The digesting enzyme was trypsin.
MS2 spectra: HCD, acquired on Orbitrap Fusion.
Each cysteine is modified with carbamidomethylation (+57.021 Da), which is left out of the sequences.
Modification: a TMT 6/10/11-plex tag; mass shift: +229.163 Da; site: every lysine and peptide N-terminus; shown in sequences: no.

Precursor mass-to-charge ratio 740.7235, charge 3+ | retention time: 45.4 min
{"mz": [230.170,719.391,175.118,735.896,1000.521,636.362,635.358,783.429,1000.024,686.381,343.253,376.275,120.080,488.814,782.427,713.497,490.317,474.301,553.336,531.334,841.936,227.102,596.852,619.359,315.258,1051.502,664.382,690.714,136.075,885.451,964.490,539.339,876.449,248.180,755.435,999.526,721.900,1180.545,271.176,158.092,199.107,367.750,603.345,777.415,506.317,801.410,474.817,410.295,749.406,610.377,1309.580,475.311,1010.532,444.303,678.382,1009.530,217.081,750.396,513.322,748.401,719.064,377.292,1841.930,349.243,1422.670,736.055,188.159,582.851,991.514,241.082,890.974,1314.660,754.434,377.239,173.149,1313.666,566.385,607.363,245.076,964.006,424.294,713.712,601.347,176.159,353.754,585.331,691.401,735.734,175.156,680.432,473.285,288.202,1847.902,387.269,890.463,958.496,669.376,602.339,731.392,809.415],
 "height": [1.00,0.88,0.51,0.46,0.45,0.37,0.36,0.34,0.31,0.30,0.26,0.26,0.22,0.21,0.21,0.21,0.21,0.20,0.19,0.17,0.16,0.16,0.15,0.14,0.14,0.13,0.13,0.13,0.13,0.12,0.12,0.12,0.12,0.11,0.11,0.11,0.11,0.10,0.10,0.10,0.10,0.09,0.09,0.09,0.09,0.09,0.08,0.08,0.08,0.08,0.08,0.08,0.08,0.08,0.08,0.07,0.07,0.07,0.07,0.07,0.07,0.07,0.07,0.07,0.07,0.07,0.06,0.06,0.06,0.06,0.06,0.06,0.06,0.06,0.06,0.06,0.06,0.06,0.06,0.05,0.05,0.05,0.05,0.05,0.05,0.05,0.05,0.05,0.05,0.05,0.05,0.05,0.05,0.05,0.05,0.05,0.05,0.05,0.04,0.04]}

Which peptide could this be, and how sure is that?
1. FKLEESYDM[+15.9949]ESVLR (99%)

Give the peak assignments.
cleaved tag 230.170, prec-64(3+) 719.391, y1 175.118, b8(2+) 735.896, y6-64 686.381, imm(F) 120.080, b4(2+) 488.814, y4 474.301, b5(2+) 553.336, b6(2+) 596.852, y9-64 1051.502, imm(Y) 136.075, y10-64 1180.545, y2-17 271.176, y1-17 158.092, b2(2+) 367.750, y5 603.345, y7-64 801.410, y11-64 1309.580, b7(2+) 678.382, a1 349.243, y12-64 1422.670, b1 377.239, b3(2+) 424.294, y5-18 585.331, y2 288.202, y3 387.269, b7-18(2+) 669.376, b9(2+) 809.415

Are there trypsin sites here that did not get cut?
1: after K2.

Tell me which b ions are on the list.
b1, b2, b3, b4, b5, b6, b7, b8 and b9.

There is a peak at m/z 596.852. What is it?
The m/z 596.852 peak is b6(2+), meaning the first 6 residues (FKLEES), charge 2+.

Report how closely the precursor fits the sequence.
Expected m/z 740.7256; deviation -2.8 ppm.